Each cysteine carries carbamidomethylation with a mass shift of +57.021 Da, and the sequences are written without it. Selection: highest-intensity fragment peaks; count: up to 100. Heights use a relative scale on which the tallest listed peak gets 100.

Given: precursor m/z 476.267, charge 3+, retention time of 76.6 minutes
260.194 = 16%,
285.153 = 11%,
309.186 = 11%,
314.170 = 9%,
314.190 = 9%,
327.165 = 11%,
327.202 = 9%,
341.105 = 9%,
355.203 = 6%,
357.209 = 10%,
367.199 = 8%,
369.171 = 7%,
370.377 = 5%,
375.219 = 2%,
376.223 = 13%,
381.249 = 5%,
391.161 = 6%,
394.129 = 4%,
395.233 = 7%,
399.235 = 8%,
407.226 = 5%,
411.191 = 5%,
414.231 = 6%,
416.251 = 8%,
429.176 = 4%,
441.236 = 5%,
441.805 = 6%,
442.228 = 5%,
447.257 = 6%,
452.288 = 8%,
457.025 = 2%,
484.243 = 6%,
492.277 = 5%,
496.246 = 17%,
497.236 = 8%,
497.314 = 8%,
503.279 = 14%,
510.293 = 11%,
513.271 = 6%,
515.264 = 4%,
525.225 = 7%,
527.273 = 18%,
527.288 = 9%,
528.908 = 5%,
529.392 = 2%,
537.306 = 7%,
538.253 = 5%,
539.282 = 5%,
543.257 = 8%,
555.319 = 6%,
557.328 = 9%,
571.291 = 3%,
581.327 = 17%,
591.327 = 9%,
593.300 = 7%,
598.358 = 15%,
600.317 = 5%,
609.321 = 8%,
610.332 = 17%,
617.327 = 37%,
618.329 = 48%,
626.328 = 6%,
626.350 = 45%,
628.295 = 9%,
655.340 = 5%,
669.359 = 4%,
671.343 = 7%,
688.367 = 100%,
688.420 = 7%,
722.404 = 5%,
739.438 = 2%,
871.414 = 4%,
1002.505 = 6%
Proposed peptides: {"VNVLEAIANAGDIK": "98%"}
Modifications: none
Calculated monoisotopic mass: 1425.7827 Da
Bond coverage: 7 of 13
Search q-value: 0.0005
Source protein: Wza (wza, A5FN23)
Position in protein: 167-180
Taxon: Flavobacterium johnsoniae
Observed mass: 1425.779 Da
Residues the ladder does not order: V1-E5, A10-G11, I13-K14
Identified fragments: y2 +IK (260.194), y3 +D (375.219), y5 +AG (503.279), y6 +N (617.327), y7 +A (688.367), b5 (555.319), b6 +A (626.350), b7 +I (739.438), y3-H2O (357.209), y4-H2O (414.231), y7-NH3 (671.343), b5-H2O (537.306), b6-NH3 (609.321), b7-NH3 (722.404), a6 (598.358), int(LEA) (314.170), int(NVL) (327.202)

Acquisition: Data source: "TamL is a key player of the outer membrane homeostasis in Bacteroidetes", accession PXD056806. Sample source (organism): Flavobacterium johnsoniae. Sample conditions: medium: CYE medium. Proteins were proteolysed with trypsin. Tandem mass spectra were obtained on timsTOF Pro.